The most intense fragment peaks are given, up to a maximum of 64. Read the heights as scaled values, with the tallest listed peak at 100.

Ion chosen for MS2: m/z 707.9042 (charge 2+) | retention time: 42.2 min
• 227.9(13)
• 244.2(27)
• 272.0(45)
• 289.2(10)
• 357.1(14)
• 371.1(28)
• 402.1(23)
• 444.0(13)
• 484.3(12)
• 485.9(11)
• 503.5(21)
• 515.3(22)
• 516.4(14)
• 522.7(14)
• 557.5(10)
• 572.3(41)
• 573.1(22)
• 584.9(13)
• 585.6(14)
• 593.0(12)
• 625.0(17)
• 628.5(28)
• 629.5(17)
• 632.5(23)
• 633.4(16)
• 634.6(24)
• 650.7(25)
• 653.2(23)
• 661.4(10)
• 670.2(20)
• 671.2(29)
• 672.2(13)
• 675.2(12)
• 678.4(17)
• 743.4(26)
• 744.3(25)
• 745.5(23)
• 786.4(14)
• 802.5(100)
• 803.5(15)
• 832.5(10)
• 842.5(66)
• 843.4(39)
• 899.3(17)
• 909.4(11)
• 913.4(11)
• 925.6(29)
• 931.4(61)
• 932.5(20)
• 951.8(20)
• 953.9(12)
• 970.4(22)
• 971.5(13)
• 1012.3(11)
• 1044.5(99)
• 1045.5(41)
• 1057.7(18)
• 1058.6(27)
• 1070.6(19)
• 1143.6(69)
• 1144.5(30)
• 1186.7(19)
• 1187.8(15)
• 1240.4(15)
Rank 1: (cam)-TLVLEGLEKAER [likely]
Peak identities:
- 632.5: y5
- 802.5: y7
- 931.4: y8
- 1044.5: y9
- 522.7: y9^2+
- 1143.6: y10
- 572.3: y10^2+
- 272.0: b2
- 371.1: b3
- 484.3: b4
- 670.2: b6
- 357.1: y3-H2O
- 913.4: y8-H2O
- 244.2: a2
- 803.5: y7 13C
- 932.5: y8 13C
- 1045.5: y9 13C
- 1144.5: y10 13C

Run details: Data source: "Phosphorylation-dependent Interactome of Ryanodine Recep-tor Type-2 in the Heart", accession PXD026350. Species sampled: Mus musculus. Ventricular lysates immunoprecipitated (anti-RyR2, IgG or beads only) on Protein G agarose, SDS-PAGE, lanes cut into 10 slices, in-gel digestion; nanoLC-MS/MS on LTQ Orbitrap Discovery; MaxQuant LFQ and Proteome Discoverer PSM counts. The sample: material: heart ventricle lysate. The digest was prepared with trypsin. MS instrument: LTQ Orbitrap Discovery | fragmentation: CID. The fragment scans are low resolution (about ±0.5 m/z).